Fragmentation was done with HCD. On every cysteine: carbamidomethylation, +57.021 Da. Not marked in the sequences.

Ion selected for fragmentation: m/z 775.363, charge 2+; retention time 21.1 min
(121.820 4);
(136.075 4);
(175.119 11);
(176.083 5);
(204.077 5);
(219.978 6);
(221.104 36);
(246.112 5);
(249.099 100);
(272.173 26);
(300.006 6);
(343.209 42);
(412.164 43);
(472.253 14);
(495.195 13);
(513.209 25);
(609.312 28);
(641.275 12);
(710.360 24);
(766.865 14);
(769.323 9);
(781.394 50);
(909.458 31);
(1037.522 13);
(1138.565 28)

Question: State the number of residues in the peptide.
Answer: A total of 13 residues.

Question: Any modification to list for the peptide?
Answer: Yes, it bears cyclisation to pyroglutamate on the N-terminus.

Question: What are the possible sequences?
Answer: (pyro)-QHYTQQATHEAPR (99%)

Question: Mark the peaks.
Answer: 136.075 is Y immonium | 175.119 is y1 | 221.104 is a2 | 249.099 is b2 | 272.173 is y2 | 343.209 is y3 | 412.164 is b3 | 472.253 is y4 | 495.195 is b4-H2O | 513.209 is b4 | 609.312 is y5 | 641.275 is b5 | 710.360 is y6 | 769.323 is b6 | 781.394 is y7 | 909.458 is y8 | 1037.522 is y9 | 1138.565 is y10

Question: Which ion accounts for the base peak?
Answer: Assignment for m/z 249.099: b2, i.e. the first 2 residues (QH), charge 1+.

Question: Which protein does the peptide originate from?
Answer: Transmembrane protein 184A (TMEM184A, Q6ZMB5), residues 372 to 384.